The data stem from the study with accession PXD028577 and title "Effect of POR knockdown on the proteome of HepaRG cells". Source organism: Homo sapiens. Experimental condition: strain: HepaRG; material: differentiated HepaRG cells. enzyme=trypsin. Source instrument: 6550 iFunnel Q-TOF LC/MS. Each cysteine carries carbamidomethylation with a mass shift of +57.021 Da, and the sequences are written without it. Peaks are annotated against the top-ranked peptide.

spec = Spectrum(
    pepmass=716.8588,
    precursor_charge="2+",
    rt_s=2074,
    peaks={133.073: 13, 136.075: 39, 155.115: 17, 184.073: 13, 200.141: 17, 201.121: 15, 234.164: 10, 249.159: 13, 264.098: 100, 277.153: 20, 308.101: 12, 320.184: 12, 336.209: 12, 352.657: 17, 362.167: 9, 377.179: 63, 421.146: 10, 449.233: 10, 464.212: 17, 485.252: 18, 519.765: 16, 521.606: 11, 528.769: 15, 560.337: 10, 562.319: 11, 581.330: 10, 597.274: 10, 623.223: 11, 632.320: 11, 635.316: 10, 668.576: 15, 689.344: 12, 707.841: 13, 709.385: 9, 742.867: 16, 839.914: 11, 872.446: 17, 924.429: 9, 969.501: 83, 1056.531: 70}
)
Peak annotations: y4 449.233, y5 562.319, y6 709.385, y7 872.446, y8 969.501, y8^2 485.252, y9 1056.531, y9^2 528.769, b2 264.098, b3 377.179, b4 464.212, y9-H2O^2 519.765, internal IS 201.121, internal YI-CO 249.159, internal YI 277.153, internal PYFIN 635.316, Imm-Y 136.075
Leading candidate: [+43.0058]-GYISPYFINTSK, 0.90
PTMs: carbamylation on the N-terminus; Precursor error: -0.3 ppm; Species: Homo sapiens; Observed mass: 1431.703 Da